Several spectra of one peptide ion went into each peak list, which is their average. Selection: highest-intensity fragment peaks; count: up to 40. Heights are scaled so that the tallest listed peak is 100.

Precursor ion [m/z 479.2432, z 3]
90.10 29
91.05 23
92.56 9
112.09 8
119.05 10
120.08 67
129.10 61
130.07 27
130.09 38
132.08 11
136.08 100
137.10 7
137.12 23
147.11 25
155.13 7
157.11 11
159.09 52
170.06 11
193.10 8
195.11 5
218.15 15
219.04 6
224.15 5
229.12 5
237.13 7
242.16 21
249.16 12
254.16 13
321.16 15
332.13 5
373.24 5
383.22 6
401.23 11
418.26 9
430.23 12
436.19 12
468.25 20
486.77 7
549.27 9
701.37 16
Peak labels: 112.09 is R-NH3 immonium, 120.08 is F immonium, 129.10 is y1-H2O, 130.09 is y1-NH3, 147.11 is y1, 159.09 is W immonium, 218.15 is y2, 237.13 is b2-NH3, 254.16 is b2, 321.16 is y3, 332.13 is LDC internal, 373.24 is a3, 383.22 is b3-H2O, 401.23 is b3, 436.19 is y4, 549.27 is y5, 701.37 is b6
Match: RPFKGDWLDCAK (confident, 99%)
Molecular formula: C65H98N18O17S
Matched intensity: 49%
Protein: ATP-dependent 6-phosphofructokinase isozyme 1 (pfkA, P0A796)
Protein positions: 306-317

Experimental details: Species: Escherichia coli. These are HCD spectra.